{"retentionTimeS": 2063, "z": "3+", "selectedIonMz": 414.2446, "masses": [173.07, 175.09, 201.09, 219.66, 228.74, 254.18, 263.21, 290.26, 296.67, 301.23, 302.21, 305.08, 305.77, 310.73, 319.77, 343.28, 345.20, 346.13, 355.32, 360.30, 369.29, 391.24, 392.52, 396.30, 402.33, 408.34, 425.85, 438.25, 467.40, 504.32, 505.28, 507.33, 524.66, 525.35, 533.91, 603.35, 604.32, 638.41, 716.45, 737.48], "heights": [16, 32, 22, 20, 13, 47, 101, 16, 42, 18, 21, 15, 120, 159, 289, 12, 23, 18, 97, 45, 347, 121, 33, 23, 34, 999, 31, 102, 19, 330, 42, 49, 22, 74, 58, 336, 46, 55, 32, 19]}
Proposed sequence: (tmt)-AHSLVLTDR
How sure: 0.99
Mods: a TMT 6/10/11-plex tag on the N-terminus; Mass error: -1.5 ppm; Explained intensity: 86%; Protein match: RCC1-like G exchanging factor-like protein (RCC1L, Q96I51); Species: Homo sapiens; Neutral mass: 1239.712 Da; Order not fixed by the main ion series: T7-D8
Marked peaks:
precursor-H2O^3 408.34
b(5)^2 369.29
y(5) 603.35
y(4) 504.32
b(4)^2 319.77
b(4)-H2O^2 310.73
y(3) 391.24
b(2) 438.25
b(3)^2 263.21
b(3) 525.35
b(8)^2 533.91
b(4) 638.41
b(3)-H2O 507.33
y(5) M+1 604.32
b(5)-H2O^2 360.30
y(4) M+1 505.28
y(7)^2 402.33
y(1) 175.09
y(6) 716.45
b(6)^2 425.85
y(5)^2 302.21
b(2)^2 219.66
b(5) 737.48
b(1) 301.23

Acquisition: The sample was obtained from Homo sapiens. Experimental condition: fraction: 2. For digestion, trypsin was used. The spectra come from Orbitrap Fusion Lumos, and fragmentation was by CID. Fragments were measured at unit resolution, so match them within 0.5 m/z.